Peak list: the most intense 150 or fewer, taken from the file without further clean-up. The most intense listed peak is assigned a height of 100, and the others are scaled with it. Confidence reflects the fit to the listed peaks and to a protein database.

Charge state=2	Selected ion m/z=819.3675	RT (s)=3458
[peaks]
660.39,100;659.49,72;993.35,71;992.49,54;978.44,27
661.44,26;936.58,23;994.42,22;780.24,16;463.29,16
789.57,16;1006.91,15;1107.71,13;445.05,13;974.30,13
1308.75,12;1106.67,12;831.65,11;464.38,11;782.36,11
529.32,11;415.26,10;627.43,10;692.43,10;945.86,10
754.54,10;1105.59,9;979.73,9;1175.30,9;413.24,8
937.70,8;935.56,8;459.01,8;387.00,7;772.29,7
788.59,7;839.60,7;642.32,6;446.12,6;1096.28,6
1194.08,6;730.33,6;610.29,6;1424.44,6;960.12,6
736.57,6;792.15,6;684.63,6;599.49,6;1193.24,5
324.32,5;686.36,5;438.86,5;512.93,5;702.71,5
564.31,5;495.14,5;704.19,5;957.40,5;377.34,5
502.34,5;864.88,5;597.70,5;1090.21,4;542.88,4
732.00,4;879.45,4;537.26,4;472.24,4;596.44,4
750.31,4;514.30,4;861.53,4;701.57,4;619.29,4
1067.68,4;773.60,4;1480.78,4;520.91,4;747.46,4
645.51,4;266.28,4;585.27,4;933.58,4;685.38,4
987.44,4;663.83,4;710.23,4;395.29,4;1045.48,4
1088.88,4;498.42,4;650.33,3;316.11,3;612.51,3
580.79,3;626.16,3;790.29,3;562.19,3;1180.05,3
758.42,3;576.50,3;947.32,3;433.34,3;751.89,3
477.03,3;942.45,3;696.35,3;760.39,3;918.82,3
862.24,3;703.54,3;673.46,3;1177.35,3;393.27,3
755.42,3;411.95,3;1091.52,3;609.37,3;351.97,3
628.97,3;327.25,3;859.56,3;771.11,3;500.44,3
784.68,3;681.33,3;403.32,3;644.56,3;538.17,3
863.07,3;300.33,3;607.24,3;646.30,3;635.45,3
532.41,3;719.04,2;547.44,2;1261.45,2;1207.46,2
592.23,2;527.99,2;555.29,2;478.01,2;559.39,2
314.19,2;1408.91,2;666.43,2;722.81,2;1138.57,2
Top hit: VDDDSLGEFPVSN(deam)SR
How sure: low
Other contenders: none found
Assigned peaks: 377.34 y3, 445.05 b4, 514.30 b5-H2O, 532.41 b5, 627.43 b6-H2O, 645.51 b6, 660.39 y6, 661.44 y6 isotope, 789.57 y7-H2O, 831.65 b8, 936.58 y8, 937.70 y8 isotope, 978.44 b9, 993.35 y9, 994.42 y9 isotope, 1106.67 y10, 1308.75 y12

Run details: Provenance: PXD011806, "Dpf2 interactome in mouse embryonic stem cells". The sample originates from Mus musculus. Formaldehyde cross-linking, high-salt lysis, FLAG affinity purification, 3xFLAG peptide elution, SDS-PAGE with whole lanes cut into 7-24 bands, in-gel trypsin digestion. Recorded for this sample: strain: E14; material: embryonic stem cells; extract: formaldehyde cross-linked FLAG affinity purification eluate, all gel bands. The proteins had been digested by trypsin. MS/MS on LTQ Orbitrap Velos, fragmentation by CID. Fragment tolerance: 0.5 m/z.